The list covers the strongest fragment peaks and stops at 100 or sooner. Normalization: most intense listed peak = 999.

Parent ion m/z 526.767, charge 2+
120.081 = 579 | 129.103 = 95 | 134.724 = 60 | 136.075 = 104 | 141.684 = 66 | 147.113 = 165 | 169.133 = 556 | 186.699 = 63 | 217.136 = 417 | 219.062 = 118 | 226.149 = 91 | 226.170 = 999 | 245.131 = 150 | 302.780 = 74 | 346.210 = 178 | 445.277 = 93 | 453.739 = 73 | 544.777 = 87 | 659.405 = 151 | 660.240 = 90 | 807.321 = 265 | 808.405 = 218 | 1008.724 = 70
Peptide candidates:
- FPC[Methylthio]TLVAQK (confidence 0.99)
Mods: methylthio (MMTS) blocking on C3
Formula: C47H77N11O12S2
Theoretical neutral mass: 1051.5195 Da
Protein: Inosine triphosphate pyrophosphatase (ITPA, Q9BY32)
Organism: Homo sapiens
Order not fixed by the main ion series: F1-P2, T4-L5, A7-Q8
Assigned peaks: 147.113 (y1), 346.210 (y3), 445.277 (y4), 659.405 (y6), 808.405 (y7), 245.131 (b2), 129.103 (y1-H2O), 217.136 (a2), 120.081 (immonium F)

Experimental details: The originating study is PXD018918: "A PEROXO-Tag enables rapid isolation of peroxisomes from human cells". The sample material stems from Homo sapiens. Conditions of this sample: strain: HEK293T; material: whole-cell lysate; extract: none (whole-cell digest); pool: Control-PEROXO and HA-PEROXO cells combined, high pH fractionated. Digestion enzyme: trypsin. Instrument used: Q Exactive HF-X.